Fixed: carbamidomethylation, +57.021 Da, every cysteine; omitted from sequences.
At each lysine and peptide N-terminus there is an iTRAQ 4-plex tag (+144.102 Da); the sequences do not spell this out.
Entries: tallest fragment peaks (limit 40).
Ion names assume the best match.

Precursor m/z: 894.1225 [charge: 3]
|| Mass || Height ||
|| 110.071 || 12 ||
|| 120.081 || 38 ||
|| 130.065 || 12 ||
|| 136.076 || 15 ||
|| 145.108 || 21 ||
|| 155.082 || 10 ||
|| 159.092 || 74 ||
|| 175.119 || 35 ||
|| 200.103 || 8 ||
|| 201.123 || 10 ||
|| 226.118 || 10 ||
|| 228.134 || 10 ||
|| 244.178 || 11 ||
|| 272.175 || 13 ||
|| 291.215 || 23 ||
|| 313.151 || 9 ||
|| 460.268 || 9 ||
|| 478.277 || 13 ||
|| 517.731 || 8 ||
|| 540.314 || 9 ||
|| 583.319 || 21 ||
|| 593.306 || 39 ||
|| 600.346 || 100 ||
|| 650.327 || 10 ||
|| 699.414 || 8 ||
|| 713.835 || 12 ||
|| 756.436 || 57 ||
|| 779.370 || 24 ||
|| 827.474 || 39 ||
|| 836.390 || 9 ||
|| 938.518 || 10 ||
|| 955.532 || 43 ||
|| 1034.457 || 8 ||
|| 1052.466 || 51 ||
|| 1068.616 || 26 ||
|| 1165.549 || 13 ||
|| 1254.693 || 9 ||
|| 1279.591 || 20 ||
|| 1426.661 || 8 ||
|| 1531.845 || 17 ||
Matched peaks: imm F at 120.081; whole tag at 145.108; int. PG at 155.082; imm W at 159.092; y1 at 175.119; int. QA at 200.103; int. SL at 201.123; int. PGA at 226.118; int. IN at 228.134; b1 at 244.178; int. PGAS at 313.151; b3-H2O at 460.268; b3 at 478.277; y6-NH3 at 583.319; b4 at 593.306; y6 at 600.346; b5 at 650.327; y7 at 699.414; y8 at 756.436; b6 at 779.370; y9 at 827.474; b7 at 836.390; y10 at 955.532; b9-H2O at 1034.457; b9 at 1052.466; y11 at 1068.616; b10 at 1165.549; y12 at 1254.693; b11 at 1279.591; b12 at 1426.661
Interpretation: VFSN(deam)GEGTDINFWIQAGVPGASLR (99%)
Modifications: deamidation on N4
Chemical formula: C118[13C]3H182N31[15N]O37
Precursor error: +1.6 ppm
Protein: Carboxypeptidase Q (Cpq, Q9WVJ3)
Organism: Mus musculus
Residues whose order the peaks leave open: F2-S3, T8-D9, P19-L23

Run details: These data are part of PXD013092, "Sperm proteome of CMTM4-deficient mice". The origin of the sample is Mus musculus. Conditions of this sample: material: sperm; itraq mix: Cmtm4 knockout and wild type. Digestion was done with trypsin. The peptides were measured on Q Exactive.